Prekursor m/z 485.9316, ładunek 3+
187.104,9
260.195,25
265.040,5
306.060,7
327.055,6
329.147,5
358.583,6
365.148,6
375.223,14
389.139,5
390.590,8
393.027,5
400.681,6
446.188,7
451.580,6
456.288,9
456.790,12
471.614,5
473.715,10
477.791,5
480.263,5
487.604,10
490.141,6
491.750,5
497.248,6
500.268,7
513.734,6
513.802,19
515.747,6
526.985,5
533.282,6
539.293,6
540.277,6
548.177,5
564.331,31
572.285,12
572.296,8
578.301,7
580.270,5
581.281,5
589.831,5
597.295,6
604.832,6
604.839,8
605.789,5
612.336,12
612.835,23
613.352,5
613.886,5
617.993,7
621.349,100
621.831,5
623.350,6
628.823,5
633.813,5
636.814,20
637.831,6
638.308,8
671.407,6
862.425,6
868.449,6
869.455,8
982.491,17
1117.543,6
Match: DVNTDRPGLLDLK
Probability correct: 0.99
Elemental formula: C62H106N18O22; Intensity explained: 40%; Bonds covered: 6 of 12; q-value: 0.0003; From protein: Acyl-CoA-binding protein (Dbi, P31786); Position in protein: 39-51; Protein's organism: Mus musculus; Measured neutral mass: 1454.773 Da; Order not fixed by the main ion series: D1-V2, R6-L10, L12-K13
Peak annotations: y11^2+ (621.349) | y10^2+ (564.331) | y2 (260.195) | y11-NH3^2+ (612.835) | y9^2+ (513.802) | y3 (375.223) | y11-H2O^2+ (612.336) | y8^2+ (456.288) | prec-NH3^3+ (480.263) | b3 (329.147)

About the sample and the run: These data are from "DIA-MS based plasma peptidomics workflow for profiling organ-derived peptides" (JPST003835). The sample was prepared from Mus musculus. The sample: material: kidney; extract: endogenous peptide extract. The samples were not digested with a protease. The instrument in this experiment was timsTOF HT.